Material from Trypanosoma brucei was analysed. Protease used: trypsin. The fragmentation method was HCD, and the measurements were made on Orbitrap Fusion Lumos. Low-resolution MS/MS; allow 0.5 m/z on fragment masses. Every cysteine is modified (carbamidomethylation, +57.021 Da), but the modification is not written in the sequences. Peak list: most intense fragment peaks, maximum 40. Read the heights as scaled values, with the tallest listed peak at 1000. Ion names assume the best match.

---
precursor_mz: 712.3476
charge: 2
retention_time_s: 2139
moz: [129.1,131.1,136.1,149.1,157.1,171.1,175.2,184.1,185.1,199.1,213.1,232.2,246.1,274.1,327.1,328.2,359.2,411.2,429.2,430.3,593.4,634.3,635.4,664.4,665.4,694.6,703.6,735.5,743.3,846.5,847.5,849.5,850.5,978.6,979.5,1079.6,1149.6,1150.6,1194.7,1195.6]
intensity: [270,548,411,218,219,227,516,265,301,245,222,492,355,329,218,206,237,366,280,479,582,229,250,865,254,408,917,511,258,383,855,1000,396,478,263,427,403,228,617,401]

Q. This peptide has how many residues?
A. 13 residues long.

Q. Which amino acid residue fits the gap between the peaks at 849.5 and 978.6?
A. Peak-to-peak difference 129.1; matches glutamate (E), residue mass 129.0.

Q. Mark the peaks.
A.
* 175.2 = y_1 +R
* 246.1 = y_2 +A
* 359.2 = y_3 +L
* 430.3 = y_4 +A
* 593.4 = y_5 +Y
* 664.4 = y_6 +A
* 735.5 = y_7 +A
* 849.5 = y_8 +N
* 978.6 = y_9 +E
* 1079.6 = y_10 +T
* 1194.7 = y_11 +D
* 157.1 = y_1-H2O
* 213.1 = b_2-NH3
* 327.1 = b_3-H2O
* 429.2 = b_4-NH3
* 743.3 = b_7-NH3
* 703.6 = p-H2O++
* 136.1 = Y immonium
* 665.4 = y_6 iso1
* 850.5 = y_8 iso1
* 979.5 = y_9 iso1
* 1195.6 = y_11 iso1

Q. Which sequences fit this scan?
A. QTDTENAAYALAR
Probability correct: 99%

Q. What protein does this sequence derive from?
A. Probable eukaryotic initiation factor 4A (Tb11.01.0610, Q384E1), residues 377 to 389.

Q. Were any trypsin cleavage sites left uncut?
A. The peptide contains none.